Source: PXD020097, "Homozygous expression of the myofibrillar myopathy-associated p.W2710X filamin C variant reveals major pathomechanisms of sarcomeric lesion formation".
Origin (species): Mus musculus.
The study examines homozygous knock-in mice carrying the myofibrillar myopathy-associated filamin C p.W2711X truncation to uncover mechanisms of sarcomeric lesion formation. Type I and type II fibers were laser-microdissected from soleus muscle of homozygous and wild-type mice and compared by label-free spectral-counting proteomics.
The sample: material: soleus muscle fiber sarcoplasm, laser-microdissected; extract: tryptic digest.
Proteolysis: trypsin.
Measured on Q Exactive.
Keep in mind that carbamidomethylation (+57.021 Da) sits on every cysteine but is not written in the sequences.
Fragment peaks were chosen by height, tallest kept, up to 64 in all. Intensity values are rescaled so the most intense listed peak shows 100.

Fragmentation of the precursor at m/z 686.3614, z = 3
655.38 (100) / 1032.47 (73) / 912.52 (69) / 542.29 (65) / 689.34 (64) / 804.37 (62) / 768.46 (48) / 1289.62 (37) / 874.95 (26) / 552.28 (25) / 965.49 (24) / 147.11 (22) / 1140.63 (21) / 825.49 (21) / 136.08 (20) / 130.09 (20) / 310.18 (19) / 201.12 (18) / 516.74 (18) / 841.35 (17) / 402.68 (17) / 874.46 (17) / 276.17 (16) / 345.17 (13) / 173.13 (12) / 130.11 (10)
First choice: [+27.9949]-KGAEKLLGSLDIDHNQYK (confidence 0.55); else KGAEK[+27.9949]LLGSLDIDHNQYK (confidence 0.35)
The peaks do not settle the modification site.
Neutral mass: 2056.062 Da
Annotation (first sequence): 147.11 = y1, 310.18 = y2, 552.28 = y4, 689.34 = y5, 345.17 = y5++, 804.37 = y6, 402.68 = y6++, 1032.47 = y8, 516.74 = y8++, 1289.62 = y11, 542.29 = b5, 655.38 = b6, 768.46 = b7, 825.49 = b8, 912.52 = b9, 1140.63 = b11, 874.46 = b16++, 130.09 = y1-NH3, 173.13 = internal SL-CO, 201.12 = internal SL, 136.08 = imm. Y